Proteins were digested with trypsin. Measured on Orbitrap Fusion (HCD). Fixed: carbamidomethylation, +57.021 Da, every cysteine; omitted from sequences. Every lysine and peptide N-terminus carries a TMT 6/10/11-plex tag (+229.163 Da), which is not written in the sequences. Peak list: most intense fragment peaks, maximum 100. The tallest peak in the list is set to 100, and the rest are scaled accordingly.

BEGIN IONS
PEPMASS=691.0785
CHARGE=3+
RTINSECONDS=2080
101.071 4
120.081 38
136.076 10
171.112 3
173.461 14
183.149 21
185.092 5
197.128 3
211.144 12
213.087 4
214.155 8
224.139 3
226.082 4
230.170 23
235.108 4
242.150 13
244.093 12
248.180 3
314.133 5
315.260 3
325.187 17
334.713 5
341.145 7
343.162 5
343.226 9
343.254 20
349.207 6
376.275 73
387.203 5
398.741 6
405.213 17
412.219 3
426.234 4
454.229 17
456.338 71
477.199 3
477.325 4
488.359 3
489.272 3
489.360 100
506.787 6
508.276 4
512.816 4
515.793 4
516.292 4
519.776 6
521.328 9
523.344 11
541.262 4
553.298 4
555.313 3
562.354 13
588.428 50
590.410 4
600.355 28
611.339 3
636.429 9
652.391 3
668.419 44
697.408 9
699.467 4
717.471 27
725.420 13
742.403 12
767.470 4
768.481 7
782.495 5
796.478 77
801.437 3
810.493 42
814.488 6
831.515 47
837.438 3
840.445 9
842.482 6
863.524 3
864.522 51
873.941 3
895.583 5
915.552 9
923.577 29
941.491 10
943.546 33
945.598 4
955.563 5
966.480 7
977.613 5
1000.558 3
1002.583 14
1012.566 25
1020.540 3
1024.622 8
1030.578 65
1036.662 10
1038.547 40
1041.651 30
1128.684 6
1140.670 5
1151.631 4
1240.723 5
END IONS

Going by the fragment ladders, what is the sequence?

The precursor m/z of 691.0785 at charge 3+ translates to a neutral mass of 2070.214 Da.

The y ladder begins at 19.018 (water plus a proton) and is read from the C-terminus:
y1 376.275: +357.257 = K(+229.16)
y2 489.360: +113.085 = L/I
y3 588.428: +99.068 = V
y4 717.471: +129.043 = E
y5 831.515: +114.044 = N
y7 1041.651: +210.136 = a gap that fits L/I + P (order open)
y8 1128.684: +87.033 = S
The whole peptide (MH+) lies 942.54 above the last y ion, matching a gap (residues unknown)

b series, reading in from the N-terminus, initial value a proton (1.007):
b1 343.254: +342.247 = L/I with the terminal +229.16
b2 456.338: +113.084 = L/I
b4 668.419: +212.081 = a gap that fits D + P (order open)
b5 796.478: +128.059 = Q
b6 943.546: +147.068 = F
b7 1030.578: +87.032 = S
b9 1240.723: +210.145 = a gap that fits L/I + P (order open)

Sequence with mass gaps: LL{212.081}QFS{210.145}NEVLK. Mass does not tell L from I, so L stands for either.

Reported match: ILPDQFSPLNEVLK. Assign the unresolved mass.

212.081: PD, 212.080 by calculation
210.145: PL, 210.137 by calculation
The whole peptide comes to 2070.213 Da, against 2070.214 measured.

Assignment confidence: secure
Peak identities: 101.071 imm. Q, 120.081 imm. F, 183.149 internal LP-CO, 185.092 internal SP, 211.144 internal LP, 213.087 internal PD, 230.170 cleaved tag, 235.108 internal FS, 244.093 internal DQ, 315.260 a1, 325.187 internal PLN, 341.145 internal PDQ, 343.162 internal NEV, 343.254 b1, 376.275 y1, 412.219 internal SPLN, 454.229 internal LPDQ, 456.338 b2, 489.360 y2, 512.816 y7-NH3++, 521.328 y7++, 553.298 internal PLNEV, 588.428 y3, 668.419 b4, 699.467 y4-H2O, 717.471 y4, 768.481 a5, 796.478 b5, 814.488 y5-NH3, 831.515 y5, 915.552 a6, 943.546 b6, 1002.583 a7, 1012.566 b7-H2O, 1024.622 y7-NH3, 1030.578 b7, 1041.651 y7, 1128.684 y8, 1240.723 b9
Apparently also in the isolation window: VGVDPLIIPTDYWK (3+, m/z 692.07): 562.354 y2, 600.355 b4, 697.408 b5, 725.420 y3, 810.493 b6, 840.445 y4, 923.577 b7, 941.491 y5, 1036.662 b8, 1038.547 y6, 1151.631 y7